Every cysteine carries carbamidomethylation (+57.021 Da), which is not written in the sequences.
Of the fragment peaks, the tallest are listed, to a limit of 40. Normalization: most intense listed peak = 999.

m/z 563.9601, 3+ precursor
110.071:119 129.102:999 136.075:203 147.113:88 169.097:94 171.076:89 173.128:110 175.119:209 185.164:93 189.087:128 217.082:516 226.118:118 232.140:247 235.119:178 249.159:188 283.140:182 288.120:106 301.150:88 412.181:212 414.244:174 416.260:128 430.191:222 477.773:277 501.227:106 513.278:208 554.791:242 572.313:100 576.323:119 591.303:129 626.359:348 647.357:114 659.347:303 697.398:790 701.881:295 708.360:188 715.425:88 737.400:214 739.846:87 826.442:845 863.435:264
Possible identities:
#1 TDAPRPPQPASSAPAAR, probability 0.90
Mods: none | Formula: C71H116N24O24 | Calculated mass: 1688.8594 Da | Mass error: -0.6 ppm | Protein match: Translation initiation factor IF-2 (infB, Q1MN39)
Peak identities:
y1	175.119
a2	189.087
b2	217.082
b3	288.120
y4	414.244
y6	572.313
PRPPQ internal	576.323
y7	659.347
y14++	701.881
y15++	737.400
b8	863.435

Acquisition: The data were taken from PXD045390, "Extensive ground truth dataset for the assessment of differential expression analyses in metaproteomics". The peptides come from proteins digested with trypsin. The peptide ions were fragmented by HCD; the mass spectrometer was Orbitrap Exploris 480.